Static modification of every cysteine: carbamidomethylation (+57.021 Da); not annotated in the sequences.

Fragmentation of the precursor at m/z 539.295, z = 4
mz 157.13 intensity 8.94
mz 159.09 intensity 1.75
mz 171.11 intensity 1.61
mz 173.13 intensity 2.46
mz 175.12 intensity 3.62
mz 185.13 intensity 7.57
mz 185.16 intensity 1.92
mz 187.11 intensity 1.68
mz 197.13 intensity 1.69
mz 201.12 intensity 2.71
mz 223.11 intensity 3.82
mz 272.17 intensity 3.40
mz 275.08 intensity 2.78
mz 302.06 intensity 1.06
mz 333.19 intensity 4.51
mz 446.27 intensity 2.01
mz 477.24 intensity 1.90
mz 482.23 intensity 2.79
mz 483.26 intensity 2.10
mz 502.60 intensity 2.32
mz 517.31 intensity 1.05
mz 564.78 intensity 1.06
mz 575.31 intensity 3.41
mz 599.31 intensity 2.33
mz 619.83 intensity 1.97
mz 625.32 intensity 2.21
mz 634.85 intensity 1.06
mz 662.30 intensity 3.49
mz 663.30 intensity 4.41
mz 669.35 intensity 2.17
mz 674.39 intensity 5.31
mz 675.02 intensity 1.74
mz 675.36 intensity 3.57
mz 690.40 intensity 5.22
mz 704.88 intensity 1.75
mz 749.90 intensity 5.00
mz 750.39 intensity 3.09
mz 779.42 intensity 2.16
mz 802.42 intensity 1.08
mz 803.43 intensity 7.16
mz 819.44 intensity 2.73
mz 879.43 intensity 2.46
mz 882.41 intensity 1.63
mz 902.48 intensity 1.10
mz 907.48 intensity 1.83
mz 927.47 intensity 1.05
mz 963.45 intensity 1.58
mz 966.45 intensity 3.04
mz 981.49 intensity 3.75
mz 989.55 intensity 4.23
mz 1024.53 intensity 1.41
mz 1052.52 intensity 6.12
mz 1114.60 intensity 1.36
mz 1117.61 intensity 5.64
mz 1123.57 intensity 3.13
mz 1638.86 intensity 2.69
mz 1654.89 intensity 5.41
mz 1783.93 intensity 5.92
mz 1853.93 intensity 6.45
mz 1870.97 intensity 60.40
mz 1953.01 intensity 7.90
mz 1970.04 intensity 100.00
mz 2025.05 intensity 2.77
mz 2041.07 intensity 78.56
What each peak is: 175.12 (y1 +R); 272.17 (y2 +P); 690.40 (y5 +YVR); 819.44 (y6 +E); 989.55 (y8 +AV); 1117.61 (y9 +Q); 749.90 (y12 2+ +PFH); 1654.89 (y13 +R); 1783.93 (y14 +E); 1870.97 (y15 +S); 1970.04 (y16 +V); 2041.07 (y17 +A); 185.13 (b2 +LA); 802.42 (y6-NH3); 1853.93 (y15-NH3); 927.47 (y15-NH3 2+); 1953.01 (y16-NH3); 157.13 (a2); 171.11 (AV internal); 187.11 (VS internal)
Sequence: LAVSERPFHQAVEYVRPR
Confidence in the match: very high
Alternatives: -
PTMs: none
Chemical formula: C97H152N30O26
Intensity explained: 73%
Bond coverage: 12 of 17
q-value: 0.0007
From protein: alcohol dehydrogenase (SMACR_02442, A0A8S8ZTK0)
Termini: one end was not made by the enzyme
Residues the ladder does not order: P7-H9, A11-V12, Y14-R16

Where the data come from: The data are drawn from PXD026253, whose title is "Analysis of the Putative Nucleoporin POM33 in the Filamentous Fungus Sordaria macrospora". organism=Sordaria macrospora. Mycelium grown 3 d in liquid BMM; anti-TagRFP-T immunoprecipitation on Protein G Dynabeads; SDS-PAGE, lanes cut into 4 pieces, tryptic in-gel digestion, C18 StageTips; nanoLC C18 94 min gradient, Q Exactive HF, top10 HCD DDA; MaxQuant LFQ. Sample conditions: material: mycelium; medium: biomalt maize medium (BMM), liquid; time: 3 days growth; extract: anti-TagRFP-T pulldown, in-gel tryptic digest. The protease here was trypsin. For these measurements the instrument was Q Exactive HF. The peak lists were processed by MaxQuant, which moves fragments of known charge to their 1+ m/z.